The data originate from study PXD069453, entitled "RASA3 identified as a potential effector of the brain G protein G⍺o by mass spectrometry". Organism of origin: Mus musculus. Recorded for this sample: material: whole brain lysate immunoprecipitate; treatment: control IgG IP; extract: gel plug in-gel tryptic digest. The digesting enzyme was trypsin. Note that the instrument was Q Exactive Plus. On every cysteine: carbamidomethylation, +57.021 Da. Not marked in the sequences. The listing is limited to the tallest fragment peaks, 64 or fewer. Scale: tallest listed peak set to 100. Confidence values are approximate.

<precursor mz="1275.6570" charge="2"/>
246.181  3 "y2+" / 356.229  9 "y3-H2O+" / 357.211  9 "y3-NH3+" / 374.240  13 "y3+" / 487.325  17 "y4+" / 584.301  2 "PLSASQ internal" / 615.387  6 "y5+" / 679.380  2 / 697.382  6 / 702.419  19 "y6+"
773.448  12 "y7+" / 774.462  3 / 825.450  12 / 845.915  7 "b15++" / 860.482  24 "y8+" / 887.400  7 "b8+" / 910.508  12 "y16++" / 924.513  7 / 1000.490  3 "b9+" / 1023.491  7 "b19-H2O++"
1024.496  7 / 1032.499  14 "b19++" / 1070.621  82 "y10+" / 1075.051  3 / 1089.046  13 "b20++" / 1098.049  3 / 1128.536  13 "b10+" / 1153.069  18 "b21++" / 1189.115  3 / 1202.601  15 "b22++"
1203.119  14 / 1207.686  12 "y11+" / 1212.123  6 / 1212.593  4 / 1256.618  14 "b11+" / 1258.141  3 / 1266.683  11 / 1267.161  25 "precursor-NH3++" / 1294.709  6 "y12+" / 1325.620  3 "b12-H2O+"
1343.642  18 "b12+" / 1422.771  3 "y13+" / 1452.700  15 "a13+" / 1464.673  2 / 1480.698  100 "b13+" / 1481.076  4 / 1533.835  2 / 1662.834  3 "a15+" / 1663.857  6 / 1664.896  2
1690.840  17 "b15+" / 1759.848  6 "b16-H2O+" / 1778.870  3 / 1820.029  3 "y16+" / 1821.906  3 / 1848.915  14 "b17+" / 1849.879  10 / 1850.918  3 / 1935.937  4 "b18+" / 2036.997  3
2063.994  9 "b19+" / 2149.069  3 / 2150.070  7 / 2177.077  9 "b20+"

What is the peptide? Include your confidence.
ALCAEADRLQQSHPLSASQIQVK, confident

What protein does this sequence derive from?
Spectrin alpha chain, non-erythrocytic 1 (Sptan1, P16546), residues 313 to 335.

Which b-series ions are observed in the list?
b8, b9, b10, b11, b12, b13, b15, b17, b18, b19, b20, b21 and b22.

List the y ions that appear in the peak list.
y2, y3, y4, y5, y6, y7, y8, y10, y11, y12, y13 and y16.

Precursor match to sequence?
A theoretical m/z of 1275.6583 puts the error at -1.0 ppm.